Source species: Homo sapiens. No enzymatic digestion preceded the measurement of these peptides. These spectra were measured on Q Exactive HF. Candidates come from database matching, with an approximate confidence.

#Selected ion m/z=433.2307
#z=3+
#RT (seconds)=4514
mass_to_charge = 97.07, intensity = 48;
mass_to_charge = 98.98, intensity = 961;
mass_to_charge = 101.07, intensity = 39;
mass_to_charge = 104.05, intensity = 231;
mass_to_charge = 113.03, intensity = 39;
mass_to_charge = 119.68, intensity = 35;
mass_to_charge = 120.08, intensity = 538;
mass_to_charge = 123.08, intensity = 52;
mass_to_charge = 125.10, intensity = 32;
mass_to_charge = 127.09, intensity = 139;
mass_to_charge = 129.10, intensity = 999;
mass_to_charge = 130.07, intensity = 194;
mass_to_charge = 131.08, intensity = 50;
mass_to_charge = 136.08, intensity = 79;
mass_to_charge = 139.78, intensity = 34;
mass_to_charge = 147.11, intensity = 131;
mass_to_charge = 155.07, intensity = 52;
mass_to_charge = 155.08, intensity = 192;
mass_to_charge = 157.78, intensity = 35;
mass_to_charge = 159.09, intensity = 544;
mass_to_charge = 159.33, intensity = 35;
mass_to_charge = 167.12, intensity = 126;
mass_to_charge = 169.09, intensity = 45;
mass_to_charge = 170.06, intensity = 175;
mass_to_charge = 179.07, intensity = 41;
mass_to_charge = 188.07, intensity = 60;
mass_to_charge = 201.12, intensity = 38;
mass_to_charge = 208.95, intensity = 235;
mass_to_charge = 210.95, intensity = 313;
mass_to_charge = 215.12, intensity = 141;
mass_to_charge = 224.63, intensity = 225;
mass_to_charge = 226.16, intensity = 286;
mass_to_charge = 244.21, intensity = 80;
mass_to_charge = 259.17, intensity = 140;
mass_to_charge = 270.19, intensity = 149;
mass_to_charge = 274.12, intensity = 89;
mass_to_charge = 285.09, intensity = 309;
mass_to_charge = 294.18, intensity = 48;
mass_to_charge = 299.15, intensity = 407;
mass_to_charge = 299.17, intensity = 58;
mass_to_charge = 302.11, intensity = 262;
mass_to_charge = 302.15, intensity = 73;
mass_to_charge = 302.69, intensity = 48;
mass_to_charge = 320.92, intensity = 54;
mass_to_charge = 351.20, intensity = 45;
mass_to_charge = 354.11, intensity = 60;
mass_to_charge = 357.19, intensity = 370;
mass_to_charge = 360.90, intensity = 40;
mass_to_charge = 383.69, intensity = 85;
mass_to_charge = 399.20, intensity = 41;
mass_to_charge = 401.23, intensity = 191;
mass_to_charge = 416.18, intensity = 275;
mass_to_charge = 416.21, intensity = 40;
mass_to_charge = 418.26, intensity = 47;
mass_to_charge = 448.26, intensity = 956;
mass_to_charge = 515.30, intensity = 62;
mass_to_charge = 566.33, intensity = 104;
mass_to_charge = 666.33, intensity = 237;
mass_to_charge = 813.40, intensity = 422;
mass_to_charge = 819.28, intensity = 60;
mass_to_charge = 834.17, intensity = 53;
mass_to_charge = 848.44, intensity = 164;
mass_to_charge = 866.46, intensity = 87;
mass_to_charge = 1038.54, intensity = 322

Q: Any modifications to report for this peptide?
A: Negative.

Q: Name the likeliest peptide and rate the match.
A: KMPKFSMPGFK (0.99)

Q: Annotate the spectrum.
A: 104.05: M immonium | 120.08: F immonium | 129.10: y1-H2O | 147.11: y1 | 224.63: y4^2+ | 294.18: y2 | 302.15: int. PGF | 351.20: y3 | 357.19: b3 | 448.26: y4 | 666.33: y6 | 813.40: y7 | 1038.54: y9